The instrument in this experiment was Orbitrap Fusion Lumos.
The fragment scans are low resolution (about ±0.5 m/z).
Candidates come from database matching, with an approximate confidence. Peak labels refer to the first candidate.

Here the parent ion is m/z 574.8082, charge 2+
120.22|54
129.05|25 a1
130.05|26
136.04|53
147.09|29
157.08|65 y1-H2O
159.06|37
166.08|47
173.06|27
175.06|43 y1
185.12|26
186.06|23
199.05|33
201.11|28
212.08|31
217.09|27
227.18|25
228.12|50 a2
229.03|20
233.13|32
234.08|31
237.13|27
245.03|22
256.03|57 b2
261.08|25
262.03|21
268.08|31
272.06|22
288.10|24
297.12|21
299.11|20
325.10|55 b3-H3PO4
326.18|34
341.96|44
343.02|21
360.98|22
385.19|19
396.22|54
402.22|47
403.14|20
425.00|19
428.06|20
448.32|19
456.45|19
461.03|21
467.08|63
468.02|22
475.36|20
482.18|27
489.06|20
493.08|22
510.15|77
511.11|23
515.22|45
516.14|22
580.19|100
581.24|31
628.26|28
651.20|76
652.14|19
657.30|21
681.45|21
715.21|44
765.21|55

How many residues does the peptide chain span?
9 amino acid residues.

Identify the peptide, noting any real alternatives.
RVS[Phospho]VRAPQR
Estimated confidence: 99%

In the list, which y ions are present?
y1.

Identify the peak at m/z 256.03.
m/z: 256.03 | Ion: b2 | Description: the first 2 residues (RV), charge 1+

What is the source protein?
Potassium channel subfamily K member 9 (Kcnk9, Q3LS21), residues 270 to 278.